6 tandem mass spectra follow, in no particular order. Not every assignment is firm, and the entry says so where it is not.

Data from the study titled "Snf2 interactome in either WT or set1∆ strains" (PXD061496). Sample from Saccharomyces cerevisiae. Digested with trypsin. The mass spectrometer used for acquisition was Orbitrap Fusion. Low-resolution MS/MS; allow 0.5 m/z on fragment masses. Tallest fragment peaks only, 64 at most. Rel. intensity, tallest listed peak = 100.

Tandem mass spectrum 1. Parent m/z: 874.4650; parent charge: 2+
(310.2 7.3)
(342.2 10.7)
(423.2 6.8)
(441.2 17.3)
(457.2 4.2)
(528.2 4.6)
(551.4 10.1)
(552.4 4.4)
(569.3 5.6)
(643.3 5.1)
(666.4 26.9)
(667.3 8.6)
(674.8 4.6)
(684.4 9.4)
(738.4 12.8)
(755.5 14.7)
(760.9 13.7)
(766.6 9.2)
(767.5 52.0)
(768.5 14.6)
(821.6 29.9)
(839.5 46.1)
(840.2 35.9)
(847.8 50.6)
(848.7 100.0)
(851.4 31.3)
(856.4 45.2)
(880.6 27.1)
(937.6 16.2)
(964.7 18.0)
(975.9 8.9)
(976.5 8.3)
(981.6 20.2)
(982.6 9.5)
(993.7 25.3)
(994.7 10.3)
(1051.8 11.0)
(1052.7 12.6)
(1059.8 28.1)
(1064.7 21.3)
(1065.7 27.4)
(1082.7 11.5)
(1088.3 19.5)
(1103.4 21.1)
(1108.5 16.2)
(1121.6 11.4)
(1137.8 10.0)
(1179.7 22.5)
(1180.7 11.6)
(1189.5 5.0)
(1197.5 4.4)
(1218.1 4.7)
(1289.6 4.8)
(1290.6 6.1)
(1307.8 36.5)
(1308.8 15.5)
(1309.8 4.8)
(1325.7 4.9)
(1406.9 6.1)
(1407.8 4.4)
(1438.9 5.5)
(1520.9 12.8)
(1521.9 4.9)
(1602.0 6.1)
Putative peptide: NINVQDALLTN[Deamidated]QLYK
Estimated confidence: strong, 95%
Other contenders: NINVQDALLTNQ[Deamidated]LYK, very weak, 5%
Too few site-determining ions to place the modification firmly.
Modified residues: deamidation on N11 | Share of listed intensity explained: 48% | Protein: Transcription regulatory protein SNF2 (SNF2, P22082)
Peak annotations for the leading candidate:
m/z 310.2: y2
m/z 767.5: y6
m/z 880.6: y7
m/z 993.7: y8
m/z 1064.7: y9
m/z 1307.8: y11
m/z 1406.9: y12
m/z 1520.9: y13
m/z 760.9: y13²⁺
m/z 342.2: b3
m/z 441.2: b4
m/z 569.3: b5
m/z 684.4: b6
m/z 755.5: b7
m/z 981.6: b9
m/z 1082.7: b10
m/z 1325.7: b12
m/z 1438.9: b13
m/z 1602.0: b14
m/z 976.5: y8-NH3
m/z 1289.6: y11-H2O
m/z 1290.6: y11-NH3
m/z 738.4: b7-NH3
m/z 851.4: b8-NH3
m/z 964.7: b9-NH3
m/z 1065.7: b10-NH3
m/z 551.4: y4 or b5-H2O
m/z 666.4: b6-H2O or y5
m/z 1179.7: y10 or b11-H2O
m/z 768.5: y6+i
m/z 982.6: b9+i
m/z 994.7: y8+i
m/z 1407.8: y12+i
m/z 1521.9: y13+i

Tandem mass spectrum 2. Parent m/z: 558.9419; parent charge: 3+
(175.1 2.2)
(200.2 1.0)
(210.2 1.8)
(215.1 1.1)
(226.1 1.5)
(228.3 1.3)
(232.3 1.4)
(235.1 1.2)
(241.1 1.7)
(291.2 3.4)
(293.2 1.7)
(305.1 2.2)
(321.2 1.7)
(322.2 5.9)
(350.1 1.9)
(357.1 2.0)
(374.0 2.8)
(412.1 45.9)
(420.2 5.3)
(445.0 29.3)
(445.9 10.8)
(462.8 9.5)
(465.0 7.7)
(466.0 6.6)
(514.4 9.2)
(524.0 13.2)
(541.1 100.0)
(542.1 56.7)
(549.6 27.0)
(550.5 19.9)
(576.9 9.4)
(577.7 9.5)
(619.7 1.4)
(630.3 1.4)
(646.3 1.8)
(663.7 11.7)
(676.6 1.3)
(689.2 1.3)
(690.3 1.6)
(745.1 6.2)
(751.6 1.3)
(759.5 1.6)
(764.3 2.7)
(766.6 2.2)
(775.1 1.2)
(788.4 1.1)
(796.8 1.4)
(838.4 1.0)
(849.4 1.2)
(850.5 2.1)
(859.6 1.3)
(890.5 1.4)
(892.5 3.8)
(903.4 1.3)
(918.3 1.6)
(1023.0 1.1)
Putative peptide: WYSKE[Carbamidomethyl]DYETLKR
Estimated confidence: very weak, 25%
Other contenders: WYSK[Carbamidomethyl]EDYETLKR, very weak, 10%
Too few site-determining ions to place the modification firmly.
Peak annotations for the leading candidate:
m/z 175.1: y1
m/z 462.8: y7²⁺
m/z 663.7: y10²⁺
m/z 745.1: y11²⁺
m/z 322.2: a2

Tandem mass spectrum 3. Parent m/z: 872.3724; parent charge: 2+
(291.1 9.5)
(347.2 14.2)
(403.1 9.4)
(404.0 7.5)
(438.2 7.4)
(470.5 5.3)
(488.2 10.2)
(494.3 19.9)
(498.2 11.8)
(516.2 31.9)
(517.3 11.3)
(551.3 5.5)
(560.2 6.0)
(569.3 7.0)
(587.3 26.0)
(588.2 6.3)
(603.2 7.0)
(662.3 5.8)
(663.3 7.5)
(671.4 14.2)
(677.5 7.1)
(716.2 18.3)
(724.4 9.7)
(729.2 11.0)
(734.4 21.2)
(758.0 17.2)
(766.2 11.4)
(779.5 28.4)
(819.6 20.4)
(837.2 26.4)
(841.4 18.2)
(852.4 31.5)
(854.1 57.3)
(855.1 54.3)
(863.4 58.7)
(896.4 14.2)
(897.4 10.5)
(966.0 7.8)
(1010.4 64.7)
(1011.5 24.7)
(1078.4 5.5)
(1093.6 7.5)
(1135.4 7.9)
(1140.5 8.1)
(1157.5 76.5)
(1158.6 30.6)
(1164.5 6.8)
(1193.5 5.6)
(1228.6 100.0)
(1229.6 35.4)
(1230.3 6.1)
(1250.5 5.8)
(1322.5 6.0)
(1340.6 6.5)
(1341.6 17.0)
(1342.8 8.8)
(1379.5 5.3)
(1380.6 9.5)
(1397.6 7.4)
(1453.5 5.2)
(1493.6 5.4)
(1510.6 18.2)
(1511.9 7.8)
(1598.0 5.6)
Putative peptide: ADTDLAM[Oxidation]ND[Carbamidomethyl]DDFLSK
Estimated confidence: weak, 55%
Other contenders: ADTDLAM[Oxidation]NDD[Carbamidomethyl]DFLSK, very weak, 10%; ADTDLAM[Oxidation]NDDD[Carbamidomethyl]FLSK, very weak, 10%
Too few site-determining ions to place the modification firmly.
Peak annotations for the leading candidate:
m/z 347.2: y3
m/z 494.3: y4
m/z 724.4: y6
m/z 896.4: y7
m/z 1010.4: y8
m/z 1157.5: y9
m/z 1228.6: y10
m/z 1341.6: y11
m/z 671.4: y11²⁺
m/z 779.5: y13²⁺
m/z 837.2: y14²⁺
m/z 403.1: b4
m/z 516.2: b5
m/z 587.3: b6
m/z 734.4: b7
m/z 1135.4: b10
m/z 1250.5: b11
m/z 1397.6: b12
m/z 1510.6: b13
m/z 1140.5: y9-NH3
m/z 662.3: y11-H2O²⁺
m/z 498.2: b5-H2O
m/z 569.3: b6-H2O
m/z 716.2: b7-H2O
m/z 1379.5: b12-H2O
m/z 1380.6: b12-NH3
m/z 1493.6: b13-NH3
m/z 488.2: a5
m/z 863.4: precursor-H2O²⁺
m/z 517.3: b5+i
m/z 588.2: b6+i
m/z 897.4: y7+i
m/z 1011.5: y8+i
m/z 1158.6: y9+i
m/z 1229.6: y10+i

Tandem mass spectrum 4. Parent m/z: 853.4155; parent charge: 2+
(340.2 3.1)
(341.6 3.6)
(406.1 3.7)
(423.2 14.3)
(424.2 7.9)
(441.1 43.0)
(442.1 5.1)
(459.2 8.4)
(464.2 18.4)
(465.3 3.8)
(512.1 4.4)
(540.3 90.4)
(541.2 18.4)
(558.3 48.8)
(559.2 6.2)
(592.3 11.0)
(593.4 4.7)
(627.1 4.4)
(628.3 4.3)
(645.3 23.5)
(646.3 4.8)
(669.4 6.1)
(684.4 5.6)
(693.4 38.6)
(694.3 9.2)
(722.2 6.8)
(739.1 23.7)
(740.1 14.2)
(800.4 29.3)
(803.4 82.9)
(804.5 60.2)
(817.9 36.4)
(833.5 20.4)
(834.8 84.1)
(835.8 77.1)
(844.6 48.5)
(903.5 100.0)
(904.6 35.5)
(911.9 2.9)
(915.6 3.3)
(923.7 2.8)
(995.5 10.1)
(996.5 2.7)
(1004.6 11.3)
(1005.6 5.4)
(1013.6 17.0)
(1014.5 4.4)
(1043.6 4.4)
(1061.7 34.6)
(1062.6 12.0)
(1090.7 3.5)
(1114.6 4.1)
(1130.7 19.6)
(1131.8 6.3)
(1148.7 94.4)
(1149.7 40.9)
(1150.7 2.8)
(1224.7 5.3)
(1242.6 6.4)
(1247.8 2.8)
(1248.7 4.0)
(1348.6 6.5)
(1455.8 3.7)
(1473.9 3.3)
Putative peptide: [Formyl]-NSQTVSGTPITQTESK
Estimated confidence: moderate, 65%
Other contenders: NS[Formyl]QTVSGTPITQTESK, very weak, 25%
Too few site-determining ions to place the modification firmly.
Protein: Transcription regulatory protein SNF2 (SNF2, P22082)
Peak annotations for the leading candidate:
m/z 464.2: y4
m/z 592.3: y5
m/z 693.4: y6
m/z 903.5: y8
m/z 1004.6: y9
m/z 1061.7: y10
m/z 1148.7: y11
m/z 1247.8: y12
m/z 739.1: y14²⁺
m/z 459.2: b4
m/z 558.3: b5
m/z 645.3: b6
m/z 803.4: b8
m/z 1013.6: b10
m/z 1114.6: b11
m/z 1242.6: b12
m/z 1043.6: y10-H2O
m/z 340.2: b3-H2O
m/z 441.1: b4-H2O
m/z 540.3: b5-H2O
m/z 684.4: b7-H2O
m/z 995.5: b10-H2O
m/z 1224.7: b12-H2O
m/z 1455.8: b14-NH3
m/z 844.6: precursor-H2O²⁺
m/z 442.1: b4-H2O+i
m/z 465.3: y4+i
m/z 541.2: b5-H2O+i
m/z 559.2: b5+i
m/z 593.4: y5+i
m/z 646.3: b6+i
m/z 694.3: y6+i
m/z 904.6: y8+i
m/z 1005.6: y9+i
m/z 1014.5: b10+i
m/z 1062.6: y10+i
m/z 1149.7: y11+i

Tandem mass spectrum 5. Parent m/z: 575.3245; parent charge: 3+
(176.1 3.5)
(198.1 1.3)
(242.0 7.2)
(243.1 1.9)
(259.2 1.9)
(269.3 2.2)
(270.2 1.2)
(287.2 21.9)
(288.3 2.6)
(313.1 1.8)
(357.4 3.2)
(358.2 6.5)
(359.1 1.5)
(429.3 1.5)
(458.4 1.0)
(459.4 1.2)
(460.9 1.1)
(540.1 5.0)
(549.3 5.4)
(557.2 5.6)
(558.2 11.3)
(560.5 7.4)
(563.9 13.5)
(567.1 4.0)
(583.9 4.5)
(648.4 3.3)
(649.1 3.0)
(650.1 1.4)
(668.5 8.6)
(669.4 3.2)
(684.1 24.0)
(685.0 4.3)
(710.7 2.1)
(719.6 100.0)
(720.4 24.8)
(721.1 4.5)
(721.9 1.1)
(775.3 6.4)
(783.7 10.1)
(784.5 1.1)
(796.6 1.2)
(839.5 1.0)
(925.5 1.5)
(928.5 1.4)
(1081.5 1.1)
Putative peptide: [Carbamidomethyl]-TQAAELQEKPLTPLK
Estimated confidence: strong, 85%
Modified residues: carbamidomethylation on the N-terminus | Share of listed intensity explained: 63% | Protein: Transcription regulatory protein SNF6 (SNF6, P18888)
Peak annotations:
m/z 357.4: y3
m/z 668.5: y6
m/z 796.6: y7
m/z 583.9: y10²⁺
m/z 648.4: y11²⁺
m/z 684.1: y12²⁺
m/z 719.6: y13²⁺
m/z 783.7: y14²⁺
m/z 287.2: b2
m/z 358.2: b3
m/z 558.2: b5
m/z 928.5: b8
m/z 710.7: y13-H2O²⁺
m/z 359.1: b3+i
m/z 669.4: y6+i

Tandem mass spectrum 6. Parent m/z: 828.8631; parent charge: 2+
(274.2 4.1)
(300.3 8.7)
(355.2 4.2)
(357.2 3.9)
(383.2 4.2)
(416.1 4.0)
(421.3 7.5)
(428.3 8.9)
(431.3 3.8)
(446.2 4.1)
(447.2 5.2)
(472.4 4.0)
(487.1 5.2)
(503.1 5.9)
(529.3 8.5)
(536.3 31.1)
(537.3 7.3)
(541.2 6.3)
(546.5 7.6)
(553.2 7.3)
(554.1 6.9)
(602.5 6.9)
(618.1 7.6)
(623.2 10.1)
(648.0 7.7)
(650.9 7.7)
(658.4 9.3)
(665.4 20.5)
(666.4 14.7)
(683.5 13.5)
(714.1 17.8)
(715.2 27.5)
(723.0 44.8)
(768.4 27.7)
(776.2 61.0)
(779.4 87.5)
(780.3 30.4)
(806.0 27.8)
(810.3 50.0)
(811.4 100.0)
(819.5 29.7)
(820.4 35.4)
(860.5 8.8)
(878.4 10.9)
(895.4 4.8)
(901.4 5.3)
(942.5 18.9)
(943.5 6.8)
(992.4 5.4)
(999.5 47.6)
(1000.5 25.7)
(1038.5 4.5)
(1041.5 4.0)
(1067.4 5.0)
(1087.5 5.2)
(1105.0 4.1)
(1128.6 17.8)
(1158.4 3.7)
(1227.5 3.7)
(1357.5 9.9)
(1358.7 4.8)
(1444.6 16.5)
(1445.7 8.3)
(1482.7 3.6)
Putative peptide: VLSGD[Carbamidomethyl]EGYNEDM[Oxidation]VR
Estimated confidence: moderate, 75%
Peak annotations:
m/z 274.2: y2
m/z 421.3: y3
m/z 536.3: y4
m/z 665.4: y5
m/z 779.4: y6
m/z 942.5: y7
m/z 999.5: y8
m/z 1128.6: y9
m/z 650.9: y10²⁺
m/z 1357.5: y11
m/z 1444.6: y12
m/z 723.0: y12²⁺
m/z 300.3: b3
m/z 357.2: b4
m/z 529.3: b5
m/z 658.4: b6
m/z 878.4: b8
m/z 992.4: b9
m/z 1482.7: b13
m/z 860.5: b8-H2O
m/z 537.3: y4+i
m/z 780.3: y6+i
m/z 943.5: y7+i
m/z 1000.5: y8+i
m/z 1445.7: y12+i